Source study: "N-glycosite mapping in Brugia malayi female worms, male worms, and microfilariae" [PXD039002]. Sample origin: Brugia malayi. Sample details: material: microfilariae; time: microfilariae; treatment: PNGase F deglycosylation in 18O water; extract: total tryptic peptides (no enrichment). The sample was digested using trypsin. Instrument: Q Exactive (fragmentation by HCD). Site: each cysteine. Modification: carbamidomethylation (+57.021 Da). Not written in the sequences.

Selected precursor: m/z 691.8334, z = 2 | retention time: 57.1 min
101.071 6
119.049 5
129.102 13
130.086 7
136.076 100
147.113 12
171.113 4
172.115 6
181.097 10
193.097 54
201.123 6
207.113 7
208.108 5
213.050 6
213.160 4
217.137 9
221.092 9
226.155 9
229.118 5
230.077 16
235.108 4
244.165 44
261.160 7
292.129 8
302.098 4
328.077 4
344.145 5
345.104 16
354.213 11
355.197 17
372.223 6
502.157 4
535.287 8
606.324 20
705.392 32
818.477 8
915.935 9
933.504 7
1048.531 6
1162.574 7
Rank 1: GYNDDIVAYQPK
Chance of being right: 99%
Formula: C62H91N15O21
Precursor error: +0.6 ppm
Cleavages seen: 10 of 11
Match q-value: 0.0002
Measured neutral mass: 1381.652 Da
Residues whose order the peaks leave open: G1-Y2
Fragment assignments:
147.113: y1+
244.165: y2+
372.223: y3+
535.287: y4+
606.324: y5+
705.392: y6+
818.477: y7+
933.504: y8+
1048.531: y9+
1162.574: y10+
221.092: b2+
129.102: y1-H2O+
130.086: y1-NH3+
226.155: y2-H2O+
354.213: y3-H2O+
355.197: y3-NH3+
193.097: a2+
171.113: int VA
201.123: int DI-CO
207.113: int AY-CO
213.160: int IV
229.118: int DI
230.077: int ND
235.108: int AY
292.129: int YQ
344.145: int DDI
345.104: int NDD
101.071: Q immonium
136.076: Y immonium